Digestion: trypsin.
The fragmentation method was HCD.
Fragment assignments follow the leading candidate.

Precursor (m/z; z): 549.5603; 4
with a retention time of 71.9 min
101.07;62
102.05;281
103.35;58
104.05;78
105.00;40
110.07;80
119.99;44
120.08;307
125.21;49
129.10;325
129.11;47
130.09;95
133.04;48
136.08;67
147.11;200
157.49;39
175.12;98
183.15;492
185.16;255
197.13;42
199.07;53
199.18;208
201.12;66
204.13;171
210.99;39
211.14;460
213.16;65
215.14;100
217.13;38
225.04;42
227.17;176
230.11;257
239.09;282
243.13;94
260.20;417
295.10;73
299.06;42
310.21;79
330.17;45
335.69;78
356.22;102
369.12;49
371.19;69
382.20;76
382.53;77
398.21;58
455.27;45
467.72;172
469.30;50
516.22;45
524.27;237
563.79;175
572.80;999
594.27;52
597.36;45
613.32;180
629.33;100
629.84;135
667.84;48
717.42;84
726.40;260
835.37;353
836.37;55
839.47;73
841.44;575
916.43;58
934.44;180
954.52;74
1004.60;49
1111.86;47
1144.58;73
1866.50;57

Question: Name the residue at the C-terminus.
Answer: The residue is lysine (K).

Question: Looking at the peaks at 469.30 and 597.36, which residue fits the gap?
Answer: That is a gap of 128.06, so it matches glutamine (Q) (residue mass 128.06).

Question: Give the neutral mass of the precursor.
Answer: 2194.212 Da, the result of (m/z minus 1.00728) times 4.

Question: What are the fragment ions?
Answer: imm. Q at 101.07 | imm. E at 102.05 | imm. H at 110.07 | y1-H2O at 129.10 | y1-NH3 at 130.09 | y1 at 147.11 | a2 at 199.18 | y2 at 204.13 | b2 at 227.17 | internal-VLP at 310.21 | b3 at 356.22 | internal-ELQ at 371.19 | y11 3+ at 382.20 | y11 3+ M+1 at 382.53 | y4 at 398.21 | y9 2+ at 467.72 | b4 at 469.30 | y10 2+ at 524.27 | y11-H2O 2+ at 563.79 | y11 2+ at 572.80 | b5 at 597.36 | y12 2+ at 629.33 | b6 at 726.40 | y8 at 835.37 | b7 at 839.47 | y9-H2O at 916.43 | y9 at 934.44 | y11 at 1144.58

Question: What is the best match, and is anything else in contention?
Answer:
  LLELQELVLPLVGNHEGHGK, near certain, 99%

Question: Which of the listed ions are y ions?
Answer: y1, y2, y4, y8, y9, y10, y11 and y12.

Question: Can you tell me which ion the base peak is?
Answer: The ion y11 2+ gives the peak at m/z 572.80; it corresponds to the last 11 residues (PLVGNHEGHGK), charge 2+.

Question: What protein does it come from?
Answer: Golgin subfamily A member 6A (GOLGA6A, Q9NYA3), residues 603 to 622; it is shared, with other genes numbering 3.

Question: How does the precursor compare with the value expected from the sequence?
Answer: A theoretical m/z of 549.5600 puts the error at +0.5 ppm.